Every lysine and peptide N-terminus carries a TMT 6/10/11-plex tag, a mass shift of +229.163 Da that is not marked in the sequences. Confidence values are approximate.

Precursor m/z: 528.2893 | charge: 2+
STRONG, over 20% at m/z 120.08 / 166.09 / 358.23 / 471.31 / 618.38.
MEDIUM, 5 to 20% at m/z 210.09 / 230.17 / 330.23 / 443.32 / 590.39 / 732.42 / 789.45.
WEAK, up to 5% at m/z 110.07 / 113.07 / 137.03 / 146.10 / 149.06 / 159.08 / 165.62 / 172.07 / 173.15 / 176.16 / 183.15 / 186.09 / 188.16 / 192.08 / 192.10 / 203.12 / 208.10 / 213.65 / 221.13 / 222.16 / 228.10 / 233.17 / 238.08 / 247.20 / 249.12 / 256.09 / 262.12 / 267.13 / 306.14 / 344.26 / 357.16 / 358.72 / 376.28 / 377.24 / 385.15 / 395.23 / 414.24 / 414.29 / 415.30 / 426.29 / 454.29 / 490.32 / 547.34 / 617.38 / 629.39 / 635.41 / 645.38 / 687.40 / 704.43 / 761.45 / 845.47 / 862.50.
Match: QIFNGTF - 98%
Molecular formula: C47[13C]4H75N10[15N]O13 | Monoisotopic mass: 1054.5650 Da | Cleavages seen: 6 of 6 | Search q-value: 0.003 | Taxon: Homo sapiens | Precursor neutral mass: 1054.564 Da | Order not shown by the fragments: none
Fragment ions: 120.08 imm F; 358.23 b(1); 471.31 b(2); 166.09 y(1); 618.38 b(3); 230.17 cleaved tag; 330.23 a(1); 443.32 a(2); 732.42 b(4); 789.45 b(5); 590.39 a(3); 306.14 y(3)-H2O; 267.13 y(2); 249.12 y(2)-H2O; 172.07 internal NG; 159.08 internal GT; 704.43 a(4); 761.45 a(5); 262.12 internal FN; 454.29 b(2)-NH3

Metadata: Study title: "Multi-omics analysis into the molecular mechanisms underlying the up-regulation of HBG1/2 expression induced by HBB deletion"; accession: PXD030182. The analysed material came from Homo sapiens. The sample: strain: HUDEP2; material: cells; mixed conditions: wild type and HBB knockout. The peptides result from digestion with trypsin. Recorded with HCD fragmentation (instrument: LTQ Orbitrap).